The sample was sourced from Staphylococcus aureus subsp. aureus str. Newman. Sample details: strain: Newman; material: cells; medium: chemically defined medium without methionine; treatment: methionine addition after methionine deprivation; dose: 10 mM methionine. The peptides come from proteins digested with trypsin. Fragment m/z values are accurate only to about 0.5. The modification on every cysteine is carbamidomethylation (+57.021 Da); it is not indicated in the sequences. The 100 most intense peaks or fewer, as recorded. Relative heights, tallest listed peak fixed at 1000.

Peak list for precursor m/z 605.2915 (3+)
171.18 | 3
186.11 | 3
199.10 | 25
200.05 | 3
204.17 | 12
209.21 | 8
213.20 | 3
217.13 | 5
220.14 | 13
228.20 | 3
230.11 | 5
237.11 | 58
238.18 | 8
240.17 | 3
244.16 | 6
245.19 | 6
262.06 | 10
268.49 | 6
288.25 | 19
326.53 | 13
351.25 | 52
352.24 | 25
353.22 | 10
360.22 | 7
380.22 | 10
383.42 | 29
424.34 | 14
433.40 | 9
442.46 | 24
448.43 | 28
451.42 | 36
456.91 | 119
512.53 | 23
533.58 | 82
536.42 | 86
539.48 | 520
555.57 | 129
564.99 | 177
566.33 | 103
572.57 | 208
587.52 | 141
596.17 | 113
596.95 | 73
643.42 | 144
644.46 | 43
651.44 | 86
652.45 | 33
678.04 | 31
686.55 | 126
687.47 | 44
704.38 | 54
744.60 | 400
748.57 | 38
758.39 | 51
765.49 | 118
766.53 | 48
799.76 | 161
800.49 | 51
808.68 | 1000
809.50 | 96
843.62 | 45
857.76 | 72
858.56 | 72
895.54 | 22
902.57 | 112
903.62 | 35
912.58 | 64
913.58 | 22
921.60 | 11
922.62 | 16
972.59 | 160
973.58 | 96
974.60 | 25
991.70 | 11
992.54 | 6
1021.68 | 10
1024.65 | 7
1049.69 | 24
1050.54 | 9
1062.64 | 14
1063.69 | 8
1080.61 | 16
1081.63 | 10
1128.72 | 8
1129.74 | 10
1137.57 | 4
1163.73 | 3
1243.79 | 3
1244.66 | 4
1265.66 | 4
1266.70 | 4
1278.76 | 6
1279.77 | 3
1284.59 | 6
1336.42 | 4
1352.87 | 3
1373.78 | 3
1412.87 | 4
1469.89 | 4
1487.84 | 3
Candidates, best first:
  VVKDEDSEFNDGKFGK, very strong
PTMs: none
Formula: C79H120N20O29
Matched intensity: 63%
Bonds covered: 10 of 15
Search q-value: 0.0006
From protein: ATP-dependent zinc metalloprotease FtsH (ftsH, A0A0H3KEJ6)
Protein's organism: Staphylococcus aureus
Stretches of unproven order: E5-D6, S7-E8, G12-K13, F14-K16
Peak labels: 199.10 -> b2; 351.25 -> y3; 383.42 -> y7^2; 442.46 -> b4; 456.91 -> y8^2; 512.53 -> y9-H2O^2; 536.42 -> y5; 539.48 -> y14^3; 564.99 -> y10^2; 572.57 -> y15^3; 651.44 -> y6; 652.45 -> y6 13C; 678.04 -> y12-H2O^2; 686.55 -> b6; 687.47 -> b6 13C; 744.60 -> y13^2; 765.49 -> y7; 766.53 -> y7 13C; 799.76 -> y14-H2O^2 or y14-NH3^2; 808.68 -> y14^2; 895.54 -> y8-NH3; 902.57 -> b8; 903.62 -> b8 13C; 912.58 -> y8; 913.58 -> y8 13C; 1049.69 -> b9; 1050.54 -> b9 13C